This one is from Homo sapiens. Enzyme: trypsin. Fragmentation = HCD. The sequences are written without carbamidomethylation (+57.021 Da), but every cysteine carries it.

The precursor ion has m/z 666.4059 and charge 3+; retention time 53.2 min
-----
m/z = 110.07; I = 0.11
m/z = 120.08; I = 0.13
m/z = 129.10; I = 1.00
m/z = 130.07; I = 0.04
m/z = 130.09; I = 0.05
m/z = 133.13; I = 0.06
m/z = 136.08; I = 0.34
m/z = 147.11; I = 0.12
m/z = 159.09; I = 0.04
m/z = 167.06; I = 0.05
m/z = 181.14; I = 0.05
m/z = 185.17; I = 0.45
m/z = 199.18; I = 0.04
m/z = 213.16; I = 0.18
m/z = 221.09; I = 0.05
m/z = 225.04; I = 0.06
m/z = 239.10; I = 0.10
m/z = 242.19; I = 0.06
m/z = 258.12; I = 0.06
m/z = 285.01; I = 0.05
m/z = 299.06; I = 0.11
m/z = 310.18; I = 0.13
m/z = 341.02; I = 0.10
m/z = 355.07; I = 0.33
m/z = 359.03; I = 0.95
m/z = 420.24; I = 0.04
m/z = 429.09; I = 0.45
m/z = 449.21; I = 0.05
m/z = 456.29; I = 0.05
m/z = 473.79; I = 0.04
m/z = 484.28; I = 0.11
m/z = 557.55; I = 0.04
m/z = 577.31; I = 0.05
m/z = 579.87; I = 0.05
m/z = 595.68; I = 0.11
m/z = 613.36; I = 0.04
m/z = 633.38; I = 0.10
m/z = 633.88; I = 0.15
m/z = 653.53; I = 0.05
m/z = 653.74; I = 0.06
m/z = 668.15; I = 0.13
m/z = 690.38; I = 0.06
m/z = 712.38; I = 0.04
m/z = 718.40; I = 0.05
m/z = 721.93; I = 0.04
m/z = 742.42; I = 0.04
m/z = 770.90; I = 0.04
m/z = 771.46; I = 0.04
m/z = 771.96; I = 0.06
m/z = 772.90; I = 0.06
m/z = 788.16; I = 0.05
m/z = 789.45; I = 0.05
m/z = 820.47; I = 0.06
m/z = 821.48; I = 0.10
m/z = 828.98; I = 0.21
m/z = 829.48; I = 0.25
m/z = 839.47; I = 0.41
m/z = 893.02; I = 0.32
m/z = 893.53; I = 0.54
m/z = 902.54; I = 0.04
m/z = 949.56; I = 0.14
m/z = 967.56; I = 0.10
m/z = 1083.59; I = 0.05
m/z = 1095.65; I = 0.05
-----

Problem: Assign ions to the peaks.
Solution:
ion	m/z
y1 +K	147.11
y2 +Y	310.18
y6	742.42
y7 +P	839.47
y7^2	420.24
y8 +K	967.56
y8^2	484.28
y9 +K	1095.65
y12^2 +YAL	721.93
y13^2 +V	771.46
y14^2 +D	828.98
y15^2 +K	893.02
y15^3	595.68
y16^2 +L	949.56
y16^3	633.38
b2 +VL	213.16
b4 +KD	456.29
b6 +VY	718.40
b7 +A	789.45
b8 +L	902.54
b10^2 +KK	579.87
y1-H2O	129.10
y1-NH3	130.09
y14-NH3^2	820.47
a2	185.17
DVYA internal	449.21
immonium Y	136.08
y13^2 M+1	771.96
y15^2 M+1	893.53

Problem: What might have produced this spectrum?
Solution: VLKDVYALKKPYGVLYK
Confidence: very strong